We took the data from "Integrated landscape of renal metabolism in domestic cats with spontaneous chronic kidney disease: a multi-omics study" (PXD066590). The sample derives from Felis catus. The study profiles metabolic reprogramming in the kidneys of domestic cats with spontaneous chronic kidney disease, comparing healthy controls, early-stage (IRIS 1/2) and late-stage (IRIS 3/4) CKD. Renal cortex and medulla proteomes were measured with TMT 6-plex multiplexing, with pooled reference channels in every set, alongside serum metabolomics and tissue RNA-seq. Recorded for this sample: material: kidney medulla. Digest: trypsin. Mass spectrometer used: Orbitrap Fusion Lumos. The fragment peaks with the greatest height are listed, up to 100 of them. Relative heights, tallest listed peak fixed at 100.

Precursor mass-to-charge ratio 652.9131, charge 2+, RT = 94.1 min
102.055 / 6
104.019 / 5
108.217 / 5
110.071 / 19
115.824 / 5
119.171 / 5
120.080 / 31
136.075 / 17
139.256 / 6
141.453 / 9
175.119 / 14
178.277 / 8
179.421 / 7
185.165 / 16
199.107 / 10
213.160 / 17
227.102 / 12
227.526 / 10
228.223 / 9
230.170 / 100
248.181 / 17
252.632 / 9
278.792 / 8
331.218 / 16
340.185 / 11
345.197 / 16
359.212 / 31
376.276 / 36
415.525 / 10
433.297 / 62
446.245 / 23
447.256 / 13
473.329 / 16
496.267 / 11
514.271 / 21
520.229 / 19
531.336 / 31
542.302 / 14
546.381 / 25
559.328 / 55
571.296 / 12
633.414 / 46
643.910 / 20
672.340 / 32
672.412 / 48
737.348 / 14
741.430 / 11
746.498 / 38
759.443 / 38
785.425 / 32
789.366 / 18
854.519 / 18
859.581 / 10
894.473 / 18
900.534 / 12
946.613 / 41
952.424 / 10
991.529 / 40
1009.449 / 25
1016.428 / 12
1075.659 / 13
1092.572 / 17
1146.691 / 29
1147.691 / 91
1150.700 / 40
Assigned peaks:
y1+: 376.276
y2+: 433.297
y3+: 546.381
y4+: 633.414
y5+: 746.498
y6+: 859.581
y7+: 946.613
b1+: 359.212
b2+: 446.245
b3+: 559.328
b4+: 672.412
b5+: 759.443
b5-H2O+: 741.430
b6-H2O+: 854.519
a1+: 331.218
a3+: 531.336
prec-H2O++: 643.910
imm(E): 102.055
tag ion: 230.170
Rank 1: (tmt)-ESLLSIGK(tmt)
Est. probability: 0.99
PTMs: a TMT 6/10/11-plex tag on the N-terminus and a TMT 6/10/11-plex tag on K8
Formula: C53[13C]8H107N11[15N]2O17
Error: -0.0 ppm
Share of listed intensity explained: 45%
Protein match: Protein FAM136A (FAM136A, A0ABI7X973)
Organism: Felis catus
Stretches of unproven order: none